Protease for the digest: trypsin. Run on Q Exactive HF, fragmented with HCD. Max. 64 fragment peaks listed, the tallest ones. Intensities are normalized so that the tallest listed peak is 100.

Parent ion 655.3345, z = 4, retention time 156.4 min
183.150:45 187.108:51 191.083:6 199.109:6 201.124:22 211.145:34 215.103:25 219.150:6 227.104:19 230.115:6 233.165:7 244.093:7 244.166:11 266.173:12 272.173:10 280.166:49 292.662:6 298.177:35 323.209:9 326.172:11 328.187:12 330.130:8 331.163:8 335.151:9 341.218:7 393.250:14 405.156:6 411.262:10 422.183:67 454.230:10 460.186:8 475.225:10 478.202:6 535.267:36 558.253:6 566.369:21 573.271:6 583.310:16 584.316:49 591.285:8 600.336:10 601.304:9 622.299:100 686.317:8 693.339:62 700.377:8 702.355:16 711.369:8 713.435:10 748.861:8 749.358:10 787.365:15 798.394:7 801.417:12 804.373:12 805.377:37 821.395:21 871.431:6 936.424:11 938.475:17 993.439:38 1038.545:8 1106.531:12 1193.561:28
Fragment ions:
a2 201.124
internal PLS-18 280.166
internal PLS 298.177
internal TQT 331.163
y2 335.151
y3-17 405.156
internal PLSL 411.262
y3 422.183
internal M[Oxidation]TQT 478.202
y4 535.267
y5 622.299
y6 693.339
y7-17 804.373
y7 821.395
y8 936.424
y9 993.439
y10 1106.531
y11 1193.561
Candidate: DILM[Oxidation]TQTPLSLPVSLGDQASISC[Carbamidomethyl]R
Certainty: fairly confident
Mods: oxidation on M4 and carbamidomethylation on C23
Formula: C110H188N30O39S2
Precursor mass error: -0.1 ppm
Matched intensity: 46%
Bonds covered: 10 of 23
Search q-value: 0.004
Order taken from the database: D1-V13, C23-R24